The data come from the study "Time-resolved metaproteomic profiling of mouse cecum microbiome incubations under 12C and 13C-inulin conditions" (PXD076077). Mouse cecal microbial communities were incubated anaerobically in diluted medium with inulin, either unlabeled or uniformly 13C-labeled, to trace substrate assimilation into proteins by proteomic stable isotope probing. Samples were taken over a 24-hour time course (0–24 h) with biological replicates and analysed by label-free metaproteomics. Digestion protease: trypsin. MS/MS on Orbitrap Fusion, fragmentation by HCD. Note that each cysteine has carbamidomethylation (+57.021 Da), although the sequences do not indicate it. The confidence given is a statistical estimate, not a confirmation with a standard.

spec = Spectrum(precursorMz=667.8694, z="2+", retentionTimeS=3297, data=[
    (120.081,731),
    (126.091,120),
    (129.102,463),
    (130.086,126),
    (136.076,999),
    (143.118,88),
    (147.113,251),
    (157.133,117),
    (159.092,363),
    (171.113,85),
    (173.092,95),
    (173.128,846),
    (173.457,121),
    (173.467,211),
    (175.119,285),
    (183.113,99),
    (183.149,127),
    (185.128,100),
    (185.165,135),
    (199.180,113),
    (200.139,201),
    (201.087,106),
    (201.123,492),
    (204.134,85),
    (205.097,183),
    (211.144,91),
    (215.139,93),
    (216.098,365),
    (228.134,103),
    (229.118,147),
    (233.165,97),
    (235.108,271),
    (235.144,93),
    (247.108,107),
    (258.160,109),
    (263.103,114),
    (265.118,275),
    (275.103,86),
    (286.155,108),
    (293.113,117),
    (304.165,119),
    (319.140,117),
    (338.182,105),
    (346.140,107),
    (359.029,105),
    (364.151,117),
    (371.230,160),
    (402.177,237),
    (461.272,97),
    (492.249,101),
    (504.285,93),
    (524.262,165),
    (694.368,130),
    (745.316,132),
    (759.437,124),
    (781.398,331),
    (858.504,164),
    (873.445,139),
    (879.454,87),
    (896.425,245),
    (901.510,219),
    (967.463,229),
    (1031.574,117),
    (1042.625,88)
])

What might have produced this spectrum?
{"EYAIVNLASLNK": 0.99}

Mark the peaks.
136.08 -> imm(Y), 129.10 -> y(1)-18, 265.12 -> a(2), 147.11 -> y(1), 858.50 -> y(8), 130.09 -> y(1)-17, 759.44 -> y(7), 364.15 -> b(3), 293.11 -> b(2), 346.14 -> b(3)-18, 461.27 -> y(4), 1042.63 -> y(10), 275.10 -> b(2)-18

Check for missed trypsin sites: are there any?
Count: 0.

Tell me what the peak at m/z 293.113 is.
That's b(2) at m/z 293.113, in other words the first 2 residues (EY), charge 1+.

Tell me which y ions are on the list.
y1, y4, y7, y8 and y10.